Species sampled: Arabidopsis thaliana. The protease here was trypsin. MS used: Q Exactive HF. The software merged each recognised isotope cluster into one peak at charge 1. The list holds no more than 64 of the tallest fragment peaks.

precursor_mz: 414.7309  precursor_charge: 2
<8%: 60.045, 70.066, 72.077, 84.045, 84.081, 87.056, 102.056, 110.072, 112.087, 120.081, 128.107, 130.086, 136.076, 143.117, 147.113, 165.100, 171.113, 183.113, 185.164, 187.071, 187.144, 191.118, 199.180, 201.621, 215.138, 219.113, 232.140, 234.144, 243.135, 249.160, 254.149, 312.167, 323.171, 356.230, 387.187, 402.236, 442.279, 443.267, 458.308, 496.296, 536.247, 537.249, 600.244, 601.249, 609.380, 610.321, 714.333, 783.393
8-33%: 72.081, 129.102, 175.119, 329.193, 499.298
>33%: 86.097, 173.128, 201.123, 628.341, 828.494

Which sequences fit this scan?
SLEGIPGR
Match confidence: 99%
Alternatives: nothing close

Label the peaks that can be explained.
175.119,y1
232.140,y2
329.193,y3
442.279,y4
499.298,y5
628.341,y6
201.123,b2
387.187,b4
312.167,y3-NH3
183.113,b2-H2O
60.045,a1
173.128,a2
143.117,int(GI-CO)
171.113,int(GI)
187.071,int(EG)
215.138,int(LE-CO)
243.135,int(LE)
70.066,P immonium
84.045,E-H2O immonium
86.097,L/I immonium
102.056,E immonium
112.087,R-NH3 immonium

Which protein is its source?
Zinc finger BED domain-containing protein DAYSLEEPER (HAT, Q9M2N5), residues 225 to 232; the same sequence is also encoded elsewhere (other genes: 2).

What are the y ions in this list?
y1, y2, y3, y4, y5 and y6.